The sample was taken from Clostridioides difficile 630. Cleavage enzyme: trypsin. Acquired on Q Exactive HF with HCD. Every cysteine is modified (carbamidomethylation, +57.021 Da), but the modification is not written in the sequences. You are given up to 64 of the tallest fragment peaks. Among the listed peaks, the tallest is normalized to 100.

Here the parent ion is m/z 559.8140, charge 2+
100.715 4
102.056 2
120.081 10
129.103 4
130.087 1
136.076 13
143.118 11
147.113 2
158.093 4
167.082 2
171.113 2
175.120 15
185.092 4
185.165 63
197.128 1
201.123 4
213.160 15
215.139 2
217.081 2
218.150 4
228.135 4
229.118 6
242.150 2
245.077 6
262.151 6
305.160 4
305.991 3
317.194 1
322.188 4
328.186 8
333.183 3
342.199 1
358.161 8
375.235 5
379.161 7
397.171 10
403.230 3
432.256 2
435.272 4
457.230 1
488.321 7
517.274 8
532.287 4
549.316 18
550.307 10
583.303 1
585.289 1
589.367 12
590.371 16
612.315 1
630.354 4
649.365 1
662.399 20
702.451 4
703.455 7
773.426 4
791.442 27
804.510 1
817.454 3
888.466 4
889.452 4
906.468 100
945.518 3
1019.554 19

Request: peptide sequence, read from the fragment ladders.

For the precursor at m/z 559.8140 in charge state 2+, the neutral mass is 1117.613 Da.

The y series goes from the C-terminus, and its starting value is water plus a proton (19.018):
y1 175.120: +156.102 = R
y2 322.188: +147.068 = F
y3 435.272: +113.084 = L/I
y4 549.316: +114.044 = N
y5 662.399: +113.083 = L/I
y6 791.442: +129.043 = E
y7 906.468: +115.026 = D
y8 1019.554: +113.086 = L/I
From the final y ion to the full peptide (MH+): 99.07 = V

b ladder, starting at 1.007 for a proton, read from the N-terminus:
b2 213.160: +212.153 = a gap that fits L/I + V (order open)
b3 328.186: +115.026 = D
b4 457.230: +129.044 = E

Matched peptide: VLDEINLFR. Calculated mass: 1117.613 Da. Caveat: nothing in these steps tells L from I.

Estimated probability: 0.99
Explained peaks:
906.468	y7
185.165	a2
791.442	y6
662.399	y5
1019.554	y8
549.316	y4
175.120	y1
213.160	b2
120.081	immonium F
328.186	b3
358.161	int(LDE)
229.118	int(LD)
245.077	int(DE)
228.135	int(IN)
322.188	y2
201.123	int(LD-CO)
888.466	y7-H2O
773.426	y6-H2O
435.272	y3
305.160	y2-NH3
532.287	y4-NH3
158.093	y1-NH3
217.081	int(DE-CO)
102.056	immonium E
457.230	b4